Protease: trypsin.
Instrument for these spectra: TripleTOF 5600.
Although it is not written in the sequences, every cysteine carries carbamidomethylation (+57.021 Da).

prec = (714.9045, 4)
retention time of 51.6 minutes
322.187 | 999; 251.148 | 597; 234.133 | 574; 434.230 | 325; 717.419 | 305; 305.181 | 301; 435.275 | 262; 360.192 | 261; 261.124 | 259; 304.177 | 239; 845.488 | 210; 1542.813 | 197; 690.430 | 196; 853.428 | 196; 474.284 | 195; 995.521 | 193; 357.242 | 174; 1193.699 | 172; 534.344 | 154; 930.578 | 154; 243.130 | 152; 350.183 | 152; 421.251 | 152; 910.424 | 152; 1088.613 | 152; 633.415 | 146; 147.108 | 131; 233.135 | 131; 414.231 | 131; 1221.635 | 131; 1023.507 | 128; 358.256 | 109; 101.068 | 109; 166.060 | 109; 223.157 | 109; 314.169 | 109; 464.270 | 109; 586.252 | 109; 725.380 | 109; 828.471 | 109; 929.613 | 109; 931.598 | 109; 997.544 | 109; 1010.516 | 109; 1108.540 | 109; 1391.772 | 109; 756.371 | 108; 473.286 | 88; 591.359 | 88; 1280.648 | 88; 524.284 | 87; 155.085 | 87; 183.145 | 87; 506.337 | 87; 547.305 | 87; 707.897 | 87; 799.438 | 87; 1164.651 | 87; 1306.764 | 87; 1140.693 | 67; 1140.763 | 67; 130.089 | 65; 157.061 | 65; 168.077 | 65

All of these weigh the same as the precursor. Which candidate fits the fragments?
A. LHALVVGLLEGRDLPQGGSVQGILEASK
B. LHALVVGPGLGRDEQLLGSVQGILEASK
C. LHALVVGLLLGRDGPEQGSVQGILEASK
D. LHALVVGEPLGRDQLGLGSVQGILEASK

B

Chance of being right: 99%
Peak assignments:
- y1-NH3, 130.089
- int GP, 155.085
- a2, 223.157
- b2-H2O, 233.135
- b2, 251.148
- b3-H2O, 304.177
- y3, 305.181
- b3, 322.187
- y8-H2O++, 414.231
- y4, 434.230
- b4, 435.275
- y9-NH3++, 464.270
- b5, 534.344
- y5, 547.305
- b6, 633.415
- b7, 690.430
- b14++, 707.897
- y7, 717.419
- b16++, 828.471
- y8, 845.488
- b20-H2O++, 997.544
- y11, 1088.613
- b15, 1542.813